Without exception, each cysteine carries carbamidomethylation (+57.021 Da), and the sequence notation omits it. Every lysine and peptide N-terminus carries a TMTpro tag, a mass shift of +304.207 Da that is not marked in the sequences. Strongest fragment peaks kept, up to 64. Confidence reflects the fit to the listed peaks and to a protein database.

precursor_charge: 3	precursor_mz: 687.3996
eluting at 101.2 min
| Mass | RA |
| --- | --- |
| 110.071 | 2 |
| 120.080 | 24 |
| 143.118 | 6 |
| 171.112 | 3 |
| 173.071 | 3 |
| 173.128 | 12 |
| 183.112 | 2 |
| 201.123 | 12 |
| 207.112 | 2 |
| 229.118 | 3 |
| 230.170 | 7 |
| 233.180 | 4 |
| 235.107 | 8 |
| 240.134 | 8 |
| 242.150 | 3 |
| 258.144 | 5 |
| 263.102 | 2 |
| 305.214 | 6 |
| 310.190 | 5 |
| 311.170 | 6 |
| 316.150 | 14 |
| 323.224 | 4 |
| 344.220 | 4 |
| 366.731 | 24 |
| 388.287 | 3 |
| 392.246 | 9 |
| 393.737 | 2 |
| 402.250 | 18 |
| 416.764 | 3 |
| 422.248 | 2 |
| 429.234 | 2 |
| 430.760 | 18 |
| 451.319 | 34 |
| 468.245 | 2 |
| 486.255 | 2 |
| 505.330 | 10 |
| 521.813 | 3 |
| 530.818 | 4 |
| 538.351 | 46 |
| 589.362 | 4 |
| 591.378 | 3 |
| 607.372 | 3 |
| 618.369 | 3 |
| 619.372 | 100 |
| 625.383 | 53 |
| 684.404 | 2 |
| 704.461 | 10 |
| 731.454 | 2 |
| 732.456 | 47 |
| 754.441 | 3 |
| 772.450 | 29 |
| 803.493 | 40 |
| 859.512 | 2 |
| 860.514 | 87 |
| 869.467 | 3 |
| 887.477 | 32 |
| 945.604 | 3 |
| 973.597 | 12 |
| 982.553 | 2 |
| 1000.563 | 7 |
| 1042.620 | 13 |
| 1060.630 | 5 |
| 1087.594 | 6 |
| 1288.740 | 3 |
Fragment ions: {"120.080": "immonium F", "143.118": "int(GL-CO)", "171.112": "int(GL)", "173.128": "int(LS-CO)", "183.112": "int(LS-H2O)", "201.123": "int(LS)", "207.112": "int(FS-CO)", "229.118": "int(LD)", "235.107": "int(FS)", "240.134": "int(GLS-H2O)", "242.150": "int(IAG)", "258.144": "int(GLS)", "263.102": "int(DF)", "305.214": "intact tag", "316.150": "int(SLD)", "392.246": "b1", "429.234": "int(LSLD)", "451.319": "y1", "505.330": "b2", "538.351": "y2", "591.378": "a3", "607.372": "y3-H2O", "619.372": "b3", "625.383": "y3", "704.461": "a4", "732.456": "b4", "754.441": "y4-H2O", "772.450": "y4", "803.493": "b5", "860.514": "b6", "869.467": "y5-H2O", "887.477": "y5", "945.604": "a7", "973.597": "b7", "982.553": "y6-H2O", "1000.563": "y6", "1042.620": "b8-H2O", "1060.630": "b8", "1087.594": "y7", "1288.740": "b10"}
Candidates:
* SLNIAGLSLDFSSK, almost certain, 99%
Molecular formula: C80[13C]14H156N18[15N]4O28
Error: -2.0 ppm
Bonds covered: 13 of 13
From protein: Apolipoprotein B-100 (APOB, P04114)
Organism: Homo sapiens
Precursor neutral mass: 2059.177 Da
Stretches of unproven order: none

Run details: The specimen is from Homo sapiens. The protease here was trypsin. Instrument used: Orbitrap Exploris 480. Fragmentation used: HCD.